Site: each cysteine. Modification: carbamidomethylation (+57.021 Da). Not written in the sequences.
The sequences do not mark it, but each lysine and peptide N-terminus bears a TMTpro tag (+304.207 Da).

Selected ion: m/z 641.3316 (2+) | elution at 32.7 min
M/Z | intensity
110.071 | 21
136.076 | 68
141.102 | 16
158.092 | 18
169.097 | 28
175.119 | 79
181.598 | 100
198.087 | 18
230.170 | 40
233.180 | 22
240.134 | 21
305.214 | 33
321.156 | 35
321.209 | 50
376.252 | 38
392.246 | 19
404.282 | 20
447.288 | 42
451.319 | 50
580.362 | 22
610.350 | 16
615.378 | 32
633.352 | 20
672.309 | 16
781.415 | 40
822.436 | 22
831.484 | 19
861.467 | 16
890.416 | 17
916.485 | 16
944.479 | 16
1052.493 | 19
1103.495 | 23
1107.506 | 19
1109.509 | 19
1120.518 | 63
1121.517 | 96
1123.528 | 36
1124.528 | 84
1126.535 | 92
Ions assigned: 175.119 is y1, 136.076 is immonium Y, 781.415 is b6, 321.156 is y2-NH3, 305.214 is cleaved tag, 392.246 is b1, 158.092 is y1-NH3, 890.416 is y8, 672.309 is y6, 610.350 is b3, 944.479 is b7, 916.485 is a7
Putative IDs:
1. SAFGGGYYR [99%]
Mods: only the fixed ones | Elemental formula: C53[13C]7H85N13[15N]2O16 | Precursor mass error: +1.0 ppm | Matched intensity: 26% | Bonds covered: 5 of 8 | Protein: Mitochondrial import inner membrane translocase subunit TIM14 (Dnajc19, Q9CQV7) | Position in protein: 43-51 | Organism: Mus musculus | Residues whose order the peaks leave open: A2-F3

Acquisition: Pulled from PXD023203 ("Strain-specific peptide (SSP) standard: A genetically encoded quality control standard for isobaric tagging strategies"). Biological source: Mus musculus. Experimental condition: material: liver; mixed channels: liver from 8 mouse strains (129S1/SvImJ, A/J, C57BL/6J, CAST/EiJ, NOD/ShiLtJ, NZO/HlLtJ, PWK/PhJ, WSB/EiJ). Peptides were generated by digestion with trypsin. Fragment spectra were generated by HCD and measured on Orbitrap Eclipse.